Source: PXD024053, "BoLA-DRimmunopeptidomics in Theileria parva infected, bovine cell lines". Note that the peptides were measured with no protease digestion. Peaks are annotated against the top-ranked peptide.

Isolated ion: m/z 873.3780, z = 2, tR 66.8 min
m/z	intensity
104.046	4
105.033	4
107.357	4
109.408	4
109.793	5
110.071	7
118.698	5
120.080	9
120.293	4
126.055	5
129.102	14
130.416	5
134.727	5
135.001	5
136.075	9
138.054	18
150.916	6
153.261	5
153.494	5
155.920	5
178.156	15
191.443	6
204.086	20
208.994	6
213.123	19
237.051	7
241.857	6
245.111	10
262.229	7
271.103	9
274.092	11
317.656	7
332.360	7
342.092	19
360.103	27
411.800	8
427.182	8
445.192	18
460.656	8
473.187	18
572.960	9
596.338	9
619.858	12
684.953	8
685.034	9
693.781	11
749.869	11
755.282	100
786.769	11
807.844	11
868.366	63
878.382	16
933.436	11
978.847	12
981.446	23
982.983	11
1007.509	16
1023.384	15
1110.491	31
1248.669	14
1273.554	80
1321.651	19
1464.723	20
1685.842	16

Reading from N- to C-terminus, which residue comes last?
D = aspartate.

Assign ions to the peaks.
271.103,y2
755.282,y6
868.366,y7
981.446,y8
1110.491,y9
1273.554,y10
360.103,b3
473.187,b4
878.382,b7
342.092,b3-H2O
445.192,a4
110.071,imm(H)
136.075,imm(Y)

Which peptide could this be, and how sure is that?
EDDIYEILPEEEHD (0.99)

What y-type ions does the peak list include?
y2, y6, y7, y8, y9 and y10.